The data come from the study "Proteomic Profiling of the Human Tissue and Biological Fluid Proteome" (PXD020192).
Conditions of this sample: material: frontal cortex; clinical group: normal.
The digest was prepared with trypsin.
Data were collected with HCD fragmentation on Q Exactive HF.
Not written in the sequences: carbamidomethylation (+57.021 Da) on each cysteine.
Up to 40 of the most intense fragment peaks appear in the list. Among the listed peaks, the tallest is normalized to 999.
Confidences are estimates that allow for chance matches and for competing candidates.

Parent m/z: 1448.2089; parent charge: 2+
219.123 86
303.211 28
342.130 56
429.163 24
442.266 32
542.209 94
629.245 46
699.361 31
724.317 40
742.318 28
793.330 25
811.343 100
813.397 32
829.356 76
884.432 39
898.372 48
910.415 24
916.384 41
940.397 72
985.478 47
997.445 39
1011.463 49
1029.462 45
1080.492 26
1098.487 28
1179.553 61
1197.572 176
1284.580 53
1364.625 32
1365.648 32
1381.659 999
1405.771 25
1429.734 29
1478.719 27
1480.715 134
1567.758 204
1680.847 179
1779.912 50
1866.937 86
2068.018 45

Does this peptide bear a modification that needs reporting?
No modification to report.

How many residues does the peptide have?
Residues: 28.

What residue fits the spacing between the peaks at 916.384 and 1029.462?
The two peaks differ by 113.078; this matches leucine or isoleucine (L/I), residue mass 113.084.

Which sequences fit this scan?
SLSPEDAESLSVLSVPSPDTANQEPTPK - 99%

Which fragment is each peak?
342.130 → int. PED
429.163 → int. SPED
442.266 → y4
542.209 → int. PEDAE
699.361 → y6
811.343 → b8-H2O
813.397 → y7
829.356 → b8
884.432 → y8
898.372 → b9-H2O
916.384 → b9
985.478 → y9
1011.463 → b10-H2O
1029.462 → b10
1098.487 → b11-H2O
1179.553 → y11-H2O
1197.572 → y11
1364.625 → y13-NH3
1381.659 → y13
1480.715 → y14
1567.758 → y15
1680.847 → y16
1779.912 → y17
1866.937 → y18